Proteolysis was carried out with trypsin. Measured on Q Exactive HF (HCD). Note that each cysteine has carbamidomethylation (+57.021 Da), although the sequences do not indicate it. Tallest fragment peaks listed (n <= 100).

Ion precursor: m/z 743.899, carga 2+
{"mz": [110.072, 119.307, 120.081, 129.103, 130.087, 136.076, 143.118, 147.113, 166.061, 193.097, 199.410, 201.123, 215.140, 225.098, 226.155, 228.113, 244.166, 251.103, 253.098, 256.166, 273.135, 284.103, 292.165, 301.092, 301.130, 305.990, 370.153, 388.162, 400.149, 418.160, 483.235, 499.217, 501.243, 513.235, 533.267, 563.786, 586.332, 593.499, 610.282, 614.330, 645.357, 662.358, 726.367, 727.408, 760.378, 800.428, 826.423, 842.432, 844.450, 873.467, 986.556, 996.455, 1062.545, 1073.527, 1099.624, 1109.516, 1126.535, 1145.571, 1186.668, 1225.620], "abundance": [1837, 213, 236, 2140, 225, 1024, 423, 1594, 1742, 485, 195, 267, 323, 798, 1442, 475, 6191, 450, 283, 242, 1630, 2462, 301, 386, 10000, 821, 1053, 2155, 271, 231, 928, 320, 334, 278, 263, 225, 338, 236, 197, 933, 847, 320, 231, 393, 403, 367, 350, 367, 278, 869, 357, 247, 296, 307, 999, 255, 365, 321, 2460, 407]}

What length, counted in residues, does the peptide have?
A total of 13 residues.

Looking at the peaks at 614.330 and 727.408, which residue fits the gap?
The gap comes to 113.078. The residue that fits is leucine or isoleucine (L/I), residue mass 113.084.

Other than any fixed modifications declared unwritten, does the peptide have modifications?
No, nothing to report.

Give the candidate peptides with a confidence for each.
YHSLIIDSNTVPK
Reliability: 99%

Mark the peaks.
110.072 (imm. H), 129.103 (y1-H2O), 130.087 (y1-NH3), 136.076 (imm. Y), 147.113 (y1), 201.123 (int SL), 225.098 (int HS), 226.155 (y2-H2O), 244.166 (y2), 273.135 (a2), 301.130 (b2), 370.153 (b3-H2O), 388.162 (b3), 418.160 (int DSNT), 483.235 (b4-H2O), 501.243 (b4), 563.786 (b10-H2O²⁺), 586.332 (a5), 614.330 (b5), 645.357 (y6), 662.358 (y12²⁺), 727.408 (b6), 760.378 (y7), 842.432 (b7), 873.467 (y8), 986.556 (y9), 1099.624 (y10), 1186.668 (y11), 1225.620 (b11-H2O)

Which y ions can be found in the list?
y1, y2, y6, y7, y8, y9, y10, y11 and y12.

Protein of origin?
Para-aminobenzoate/anthranilate synthase glutamine amidotransferase component II (pabA, Q18BW6), residues 127 to 139.

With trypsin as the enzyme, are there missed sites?
None present.